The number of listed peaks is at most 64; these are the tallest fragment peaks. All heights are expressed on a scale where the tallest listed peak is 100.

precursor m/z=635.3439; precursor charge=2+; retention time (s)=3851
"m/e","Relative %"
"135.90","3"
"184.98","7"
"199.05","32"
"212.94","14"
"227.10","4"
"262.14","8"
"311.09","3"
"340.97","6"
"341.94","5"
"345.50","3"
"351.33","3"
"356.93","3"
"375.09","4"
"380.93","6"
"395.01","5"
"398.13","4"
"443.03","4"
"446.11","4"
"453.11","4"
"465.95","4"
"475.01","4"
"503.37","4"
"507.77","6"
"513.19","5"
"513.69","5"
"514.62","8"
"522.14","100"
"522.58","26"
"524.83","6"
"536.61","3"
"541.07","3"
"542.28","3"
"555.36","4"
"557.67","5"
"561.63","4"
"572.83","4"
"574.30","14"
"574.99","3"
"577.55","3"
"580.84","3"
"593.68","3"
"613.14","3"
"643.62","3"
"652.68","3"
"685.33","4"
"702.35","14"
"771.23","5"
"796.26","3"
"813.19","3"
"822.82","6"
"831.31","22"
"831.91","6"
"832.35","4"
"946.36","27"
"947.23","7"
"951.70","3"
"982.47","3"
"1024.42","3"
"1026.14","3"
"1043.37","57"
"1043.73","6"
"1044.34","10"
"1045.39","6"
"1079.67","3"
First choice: LIPDEQAQISR
Conf.: 0.99
Close rivals: n/a
Theoretical neutral mass: 1268.6725 Da
Error: +0.6 ppm
Cleavages seen: 8 of 10
Protein: Molybdopterin adenylyltransferase (mog, Q0K885)
Order not fixed by the main ion series: S10-R11
Matched peaks: 199.05 a2+, 227.10 b2+, 262.14 y2+, 375.09 y3+, 503.37 y4+, 522.14 y9++, 574.30 y5+, 685.33 y6-NH3+, 702.35 y6+, 831.31 y7+, 946.36 y8+, 947.23 y8+ isotope, 1043.37 y9+

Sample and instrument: Source species: Cupriavidus necator H16. The sample: strain: H16 (ATCC 17699); material: cell pellet; medium: defined minimal medium DSM 55 modified. Enzyme used for proteolysis: trypsin. The peptides were measured on Orbitrap Fusion Lumos. Low-resolution MS/MS; allow 0.5 m/z on fragment masses.